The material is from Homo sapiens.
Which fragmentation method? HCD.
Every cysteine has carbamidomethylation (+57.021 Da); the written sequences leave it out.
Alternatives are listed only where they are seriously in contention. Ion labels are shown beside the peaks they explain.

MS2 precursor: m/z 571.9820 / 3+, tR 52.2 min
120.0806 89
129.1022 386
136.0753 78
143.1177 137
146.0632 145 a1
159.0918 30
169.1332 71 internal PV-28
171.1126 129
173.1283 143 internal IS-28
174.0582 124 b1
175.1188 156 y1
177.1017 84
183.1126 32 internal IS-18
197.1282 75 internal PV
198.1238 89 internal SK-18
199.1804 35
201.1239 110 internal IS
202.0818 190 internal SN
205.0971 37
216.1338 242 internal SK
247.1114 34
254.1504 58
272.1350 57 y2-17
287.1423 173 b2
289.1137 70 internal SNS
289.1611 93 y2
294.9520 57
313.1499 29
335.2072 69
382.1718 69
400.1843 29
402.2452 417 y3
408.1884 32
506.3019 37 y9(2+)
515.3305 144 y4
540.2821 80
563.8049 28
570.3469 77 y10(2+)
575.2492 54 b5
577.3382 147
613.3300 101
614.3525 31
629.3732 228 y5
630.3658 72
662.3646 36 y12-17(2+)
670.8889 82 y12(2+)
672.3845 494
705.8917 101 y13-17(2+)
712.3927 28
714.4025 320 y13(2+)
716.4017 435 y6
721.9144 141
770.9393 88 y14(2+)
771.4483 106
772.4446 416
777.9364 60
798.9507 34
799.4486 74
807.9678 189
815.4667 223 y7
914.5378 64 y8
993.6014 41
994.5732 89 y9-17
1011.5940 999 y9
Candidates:
1) [+42.0106]-MISNSKPVVSNILNR	99%
Elemental formula: C73H128N22O23S | Calculated mass: 1712.9243 Da | Error: -0.1 ppm | From protein: Zinc finger protein 280A (ZNF280A, P59817) | Measured neutral mass: 1712.924 Da